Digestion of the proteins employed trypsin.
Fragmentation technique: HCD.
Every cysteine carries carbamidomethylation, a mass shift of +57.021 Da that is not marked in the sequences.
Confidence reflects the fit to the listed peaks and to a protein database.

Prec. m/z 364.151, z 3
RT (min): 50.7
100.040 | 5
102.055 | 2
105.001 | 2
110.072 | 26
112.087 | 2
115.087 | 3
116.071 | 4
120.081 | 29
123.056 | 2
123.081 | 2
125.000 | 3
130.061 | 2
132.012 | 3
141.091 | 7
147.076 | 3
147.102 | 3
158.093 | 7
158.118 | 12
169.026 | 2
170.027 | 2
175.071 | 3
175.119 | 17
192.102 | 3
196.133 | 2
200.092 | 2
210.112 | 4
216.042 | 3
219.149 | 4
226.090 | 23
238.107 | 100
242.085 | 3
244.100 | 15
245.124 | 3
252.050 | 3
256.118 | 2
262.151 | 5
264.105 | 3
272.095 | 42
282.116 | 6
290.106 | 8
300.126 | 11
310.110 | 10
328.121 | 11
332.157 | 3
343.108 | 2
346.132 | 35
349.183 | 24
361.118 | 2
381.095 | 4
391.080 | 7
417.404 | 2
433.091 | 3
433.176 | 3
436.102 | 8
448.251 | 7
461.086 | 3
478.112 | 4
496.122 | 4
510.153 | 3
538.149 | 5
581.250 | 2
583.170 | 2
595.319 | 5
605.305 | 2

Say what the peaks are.
Imm-H = 110.072; Imm-R-NH3 = 112.087; Imm-F = 120.081; y1-NH3 = 158.093; y1 = 175.119; Imm-Y(ph) = 216.042; y2-NH3 = 245.124; y2 = 262.151; y3-NH3 = 332.157; y3 = 349.183; y4 = 448.251; b3-H2O = 478.112; b3 = 496.122; y5 = 595.319

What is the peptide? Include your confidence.
  DY(+79.97)HFVSSR	0.99

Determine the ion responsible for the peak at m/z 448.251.
m/z 448.251 = y4; the last 4 residues (VSSR), charge 1+.